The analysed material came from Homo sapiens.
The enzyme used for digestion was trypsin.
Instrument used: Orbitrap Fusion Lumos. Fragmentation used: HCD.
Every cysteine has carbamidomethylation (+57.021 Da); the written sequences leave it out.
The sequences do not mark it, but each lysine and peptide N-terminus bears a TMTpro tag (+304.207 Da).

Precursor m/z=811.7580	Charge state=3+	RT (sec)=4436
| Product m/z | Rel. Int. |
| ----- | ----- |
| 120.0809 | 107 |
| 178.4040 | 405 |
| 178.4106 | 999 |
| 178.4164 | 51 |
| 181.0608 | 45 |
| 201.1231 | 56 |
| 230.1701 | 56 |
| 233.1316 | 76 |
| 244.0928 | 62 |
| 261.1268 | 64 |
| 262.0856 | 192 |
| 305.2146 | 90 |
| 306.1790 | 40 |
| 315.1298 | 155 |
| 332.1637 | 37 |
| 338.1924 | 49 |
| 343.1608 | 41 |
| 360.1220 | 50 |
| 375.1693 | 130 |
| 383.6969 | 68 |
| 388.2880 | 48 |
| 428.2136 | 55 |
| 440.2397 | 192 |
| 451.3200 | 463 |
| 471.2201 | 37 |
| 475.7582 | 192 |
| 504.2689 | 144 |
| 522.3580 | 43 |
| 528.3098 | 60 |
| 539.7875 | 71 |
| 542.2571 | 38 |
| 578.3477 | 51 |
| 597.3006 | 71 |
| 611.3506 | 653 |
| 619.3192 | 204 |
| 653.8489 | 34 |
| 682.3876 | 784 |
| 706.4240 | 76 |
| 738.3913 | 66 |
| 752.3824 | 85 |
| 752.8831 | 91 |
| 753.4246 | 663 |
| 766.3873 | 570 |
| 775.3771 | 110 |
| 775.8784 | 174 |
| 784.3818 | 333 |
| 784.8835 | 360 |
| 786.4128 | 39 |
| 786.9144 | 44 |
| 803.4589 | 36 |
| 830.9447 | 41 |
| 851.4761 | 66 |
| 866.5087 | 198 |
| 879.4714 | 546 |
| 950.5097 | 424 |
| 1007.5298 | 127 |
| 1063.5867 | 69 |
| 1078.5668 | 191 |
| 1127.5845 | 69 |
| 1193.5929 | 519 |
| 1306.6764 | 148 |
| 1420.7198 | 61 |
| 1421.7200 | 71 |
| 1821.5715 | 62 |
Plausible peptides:
* PGCFIAGADINM[Oxidation]LAACK [very strong]
Mods: oxidation on M12
Formula: C93[13C]14H175N23[15N]4O30S3
Mass error: +0.4 ppm
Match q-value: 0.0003
Species: Homo sapiens
Observed mass: 2432.252 Da
Peaks accounted for: 120.0809 = immonium F, 233.1316 = int M[Oxidation]L-CO, 244.0928 = int GAD, 261.1268 = int M[Oxidation]L, 262.0856 = int NM[Oxidation], 305.2146 = cleaved tag, 306.1790 = y2^2, 315.1298 = int AGAD, 332.1637 = int M[Oxidation]LA, 343.1608 = int DIN, 375.1693 = int INM[Oxidation], 451.3200 = y1, 611.3506 = y2, 619.3192 = b3, 682.3876 = y3, 738.3913 = a4, 753.4246 = y4, 766.3873 = b4, 851.4761 = a5, 866.5087 = y5, 879.4714 = b5, 950.5097 = b6, 1007.5298 = b7, 1063.5867 = y7-CH4SO, 1078.5668 = b8, 1127.5845 = y7, 1193.5929 = b9, 1306.6764 = b10, 1420.7198 = b11, 1421.7200 = b11 iso1